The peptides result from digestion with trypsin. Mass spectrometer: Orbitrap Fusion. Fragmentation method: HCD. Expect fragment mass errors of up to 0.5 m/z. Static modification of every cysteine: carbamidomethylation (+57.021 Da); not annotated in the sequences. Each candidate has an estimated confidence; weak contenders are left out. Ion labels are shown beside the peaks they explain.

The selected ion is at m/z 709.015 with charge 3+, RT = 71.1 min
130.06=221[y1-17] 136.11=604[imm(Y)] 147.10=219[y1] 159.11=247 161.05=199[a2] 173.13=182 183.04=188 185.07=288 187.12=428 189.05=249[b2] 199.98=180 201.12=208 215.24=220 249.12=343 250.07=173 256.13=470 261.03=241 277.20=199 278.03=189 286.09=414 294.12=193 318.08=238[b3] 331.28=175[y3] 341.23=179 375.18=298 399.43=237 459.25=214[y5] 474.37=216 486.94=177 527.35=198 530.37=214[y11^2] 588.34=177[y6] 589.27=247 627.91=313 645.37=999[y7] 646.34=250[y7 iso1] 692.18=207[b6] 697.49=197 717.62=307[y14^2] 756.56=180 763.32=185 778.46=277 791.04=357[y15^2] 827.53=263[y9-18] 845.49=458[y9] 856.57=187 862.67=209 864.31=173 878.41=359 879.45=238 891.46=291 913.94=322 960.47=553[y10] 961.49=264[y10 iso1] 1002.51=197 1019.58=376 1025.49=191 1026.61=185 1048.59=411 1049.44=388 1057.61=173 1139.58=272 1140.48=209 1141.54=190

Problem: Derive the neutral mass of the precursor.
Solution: The m/z less the proton mass (1.00728), all multiplied by 3, is 2124.023 Da.

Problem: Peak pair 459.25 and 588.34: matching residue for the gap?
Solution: The step is 129.09; glutamate (E) has residue mass 129.04 and matches it.

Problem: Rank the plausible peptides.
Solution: GMEVQFPYNVDSIGEAGALK [99%]